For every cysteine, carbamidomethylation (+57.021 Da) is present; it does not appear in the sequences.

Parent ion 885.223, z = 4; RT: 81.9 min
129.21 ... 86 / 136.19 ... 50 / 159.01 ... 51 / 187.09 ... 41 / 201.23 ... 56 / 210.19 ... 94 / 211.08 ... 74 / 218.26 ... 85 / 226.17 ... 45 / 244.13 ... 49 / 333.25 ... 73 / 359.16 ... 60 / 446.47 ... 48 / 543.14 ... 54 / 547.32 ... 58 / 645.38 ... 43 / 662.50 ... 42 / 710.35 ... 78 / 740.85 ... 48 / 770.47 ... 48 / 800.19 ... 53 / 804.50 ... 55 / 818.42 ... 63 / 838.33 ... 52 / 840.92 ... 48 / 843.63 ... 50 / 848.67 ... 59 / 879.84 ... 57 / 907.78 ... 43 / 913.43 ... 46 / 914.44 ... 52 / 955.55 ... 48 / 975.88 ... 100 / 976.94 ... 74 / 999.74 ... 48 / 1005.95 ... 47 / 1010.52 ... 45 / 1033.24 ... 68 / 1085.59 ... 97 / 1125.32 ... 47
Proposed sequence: TGISPLALIKGMTRPLSTLISSSQSCQYTLDAK
Match confidence: 90%
PTMs: only the fixed ones; Share of listed intensity explained: 34%; Bonds covered: 10 of 32; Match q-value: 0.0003; Neutral mass: 3536.863 Da; Stretches of unproven order: T1-G2, I3-S4, P5-L19, I20-Q24, S25-C26, A32-K33
Peak identities:
m/z 218.26: y2
m/z 333.25: y3
m/z 446.47: y4
m/z 547.32: y5
m/z 710.35: y6
m/z 838.33: y7
m/z 1085.59: y9
m/z 159.01: b2
m/z 359.16: b4
m/z 975.88: b19++
m/z 244.13: a3
m/z 136.19: immonium Y

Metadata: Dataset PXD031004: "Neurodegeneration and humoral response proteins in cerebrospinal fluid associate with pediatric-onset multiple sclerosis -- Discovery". Sample organism: Homo sapiens. Conditions of this sample: material: cerebrospinal fluid; time: first demyelinating attack. The peptides result from digestion with trypsin. Instrument for these spectra: Orbitrap Fusion. MS2 resolution: low (0.5 m/z tolerance).